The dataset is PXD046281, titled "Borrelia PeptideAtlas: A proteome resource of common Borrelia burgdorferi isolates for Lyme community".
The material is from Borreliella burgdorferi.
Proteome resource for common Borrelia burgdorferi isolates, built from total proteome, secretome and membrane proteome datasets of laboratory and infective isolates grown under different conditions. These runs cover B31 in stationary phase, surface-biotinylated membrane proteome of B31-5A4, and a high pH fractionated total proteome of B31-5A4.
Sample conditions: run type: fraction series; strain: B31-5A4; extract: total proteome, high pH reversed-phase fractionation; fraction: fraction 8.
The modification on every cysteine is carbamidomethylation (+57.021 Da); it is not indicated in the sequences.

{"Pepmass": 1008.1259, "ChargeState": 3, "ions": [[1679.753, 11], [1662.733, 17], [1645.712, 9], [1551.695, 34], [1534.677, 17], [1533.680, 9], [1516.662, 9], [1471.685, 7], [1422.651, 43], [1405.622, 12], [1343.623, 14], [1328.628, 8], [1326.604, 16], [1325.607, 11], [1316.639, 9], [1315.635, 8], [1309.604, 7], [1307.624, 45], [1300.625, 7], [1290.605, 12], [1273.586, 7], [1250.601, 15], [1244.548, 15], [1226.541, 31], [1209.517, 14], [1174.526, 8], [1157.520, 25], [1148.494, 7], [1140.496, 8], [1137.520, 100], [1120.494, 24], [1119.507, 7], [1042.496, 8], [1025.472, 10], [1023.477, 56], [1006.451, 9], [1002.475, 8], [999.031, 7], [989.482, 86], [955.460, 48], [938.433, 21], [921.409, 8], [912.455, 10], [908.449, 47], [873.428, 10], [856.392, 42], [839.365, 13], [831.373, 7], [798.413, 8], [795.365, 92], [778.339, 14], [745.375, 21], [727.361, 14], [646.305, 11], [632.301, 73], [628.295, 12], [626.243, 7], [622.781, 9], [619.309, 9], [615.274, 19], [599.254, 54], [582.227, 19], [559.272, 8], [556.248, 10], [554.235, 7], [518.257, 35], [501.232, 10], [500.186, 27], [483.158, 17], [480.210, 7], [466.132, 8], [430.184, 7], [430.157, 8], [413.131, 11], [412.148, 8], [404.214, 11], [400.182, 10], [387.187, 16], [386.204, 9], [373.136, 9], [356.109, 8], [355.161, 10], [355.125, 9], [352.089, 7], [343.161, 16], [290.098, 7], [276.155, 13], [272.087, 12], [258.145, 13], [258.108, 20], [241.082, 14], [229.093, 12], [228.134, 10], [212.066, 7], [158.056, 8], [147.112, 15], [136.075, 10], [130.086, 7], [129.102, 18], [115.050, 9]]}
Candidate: (ac)-NN(deam)NNVKEVSDSVQEDGLNDLYNNQEK - good, 85%; (ac)-N(deam)NNNVKEVSDSVQEDGLNDLYNNQEK - speculative, 10%
The site of the modification is ambiguous.
Formula: C123H192N36O53
Neutral mass: 3021.356 Da
Order not shown by the fragments: N1-N2
Explained peaks for the leading candidate: 129.102 (y1-H2O), 130.086 (y1-NH3), 136.075 (Imm-Y), 147.112 (y1), 228.134 (int. VQ), 229.093 (int. NN), 258.108 (int. QE), 258.145 (y2-H2O), 272.087 (b2), 276.155 (y2), 290.098 (int. SDS), 343.161 (int. LND), 355.125 (int. QED-H2O), 355.161 (b6-H2O^2+), 373.136 (int. QED), 386.204 (y3-H2O), 387.187 (y3-NH3), 400.182 (int. DGLN), 404.214 (y3), 430.157 (int. QEDG), 483.158 (b4-NH3), 500.186 (b4), 501.232 (y4-NH3), 518.257 (y4), 582.227 (b5-NH3), 599.254 (b5), 615.274 (y5-NH3), 622.781 (b11^2+), 632.301 (y5), 778.339 (y6-NH3), 795.365 (y6), 831.373 (y14-H2O^2+), 839.365 (b7-NH3), 856.392 (b7), 908.449 (y7), 938.433 (b8-NH3), 955.460 (b8), 1006.451 (y8-NH3), 1023.477 (y8), 1025.472 (b9-NH3), 1042.496 (b9), 1119.507 (y9-H2O), 1120.494 (y9-NH3), 1137.520 (y9), 1140.496 (b10-NH3), 1148.494 (y20^2+), 1157.520 (b10), 1226.541 (b11-H2O), 1244.548 (b11), 1250.601 (y10), 1290.605 (y11-NH3), 1307.624 (y11), 1325.607 (b12-H2O), 1326.604 (b12-NH3), 1343.623 (b12), 1405.622 (y12-NH3), 1422.651 (y12), 1471.685 (b13), 1533.680 (y13-H2O), 1534.677 (y13-NH3), 1551.695 (y13), 1662.733 (y14-NH3), 1679.753 (y14)